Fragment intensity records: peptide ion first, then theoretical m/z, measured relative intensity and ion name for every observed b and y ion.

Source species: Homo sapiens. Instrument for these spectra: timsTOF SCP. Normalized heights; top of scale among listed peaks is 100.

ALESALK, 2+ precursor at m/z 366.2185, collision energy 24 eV
260.197, 78 y2
331.234, 100 y3
401.203, 46 b4
418.266, 65 y4
472.240, 84 b5
547.309, 99 y5
585.324, 79 b6
660.393, 75 y6

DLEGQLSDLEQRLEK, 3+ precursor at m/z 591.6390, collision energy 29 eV
229.118, 7 b2
415.182, 77 b4
515.780, 25 y8 2+
543.241, 29 b5
559.296, 100 y9 2+
615.838, 91 y10 2+
708.378, 98 y12 2+
772.899, 76 y13 2+
802.442, 32 y6
915.526, 64 y7
1030.553, 10 y8

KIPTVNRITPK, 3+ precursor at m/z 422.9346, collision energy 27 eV
244.166, 38 y2
327.203, 56 b6 2+
414.259, 32 y7 2+
513.309, 100 y9 2+
653.398, 29 b6
728.441, 11 y6
827.510, 30 y7
928.557, 26 y8

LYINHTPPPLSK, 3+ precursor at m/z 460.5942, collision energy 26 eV
277.155, 52 b2
390.239, 43 b3
420.224, 33 b7 2+
438.751, 49 y8 2+
444.282, 49 y4
468.751, 100 b8 2+
495.772, 74 y9 2+
504.282, 43 b4
541.334, 64 y5
552.314, 84 y10 2+
617.335, 29 b11 2+
633.846, 58 y11 2+
638.387, 72 y6
641.341, 29 b5
739.435, 18 y7
742.388, 37 b6
876.494, 18 y8
1033.547, 40 b9

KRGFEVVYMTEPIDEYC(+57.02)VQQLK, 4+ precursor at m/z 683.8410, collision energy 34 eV
260.197, 22 y2
342.225, 51 b3
388.210, 74 y6 2+
388.255, 38 y3
408.740, 99 b7 2+
490.272, 100 b8 2+
516.314, 54 y4
555.792, 67 b9 2+
606.316, 70 b10 2+
615.382, 50 y5
648.319, 92 y10 2+
670.837, 74 b11 2+
696.845, 91 y11 2+
717.404, 65 b6
775.413, 49 y6
816.473, 81 b7
833.419, 78 b14 2+
897.940, 78 b15 2+
958.942, 65 y15 2+
979.472, 41 b16 2+
1182.546, 17 y9

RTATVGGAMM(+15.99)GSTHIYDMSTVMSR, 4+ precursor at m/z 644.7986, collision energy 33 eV
293.669, 100 b6 2+
393.191, 51 y3
492.260, 53 y4
525.247, 39 b11 2+
529.309, 52 b5
593.308, 58 y5
643.352, 74 b7
680.340, 32 y6
714.389, 30 b8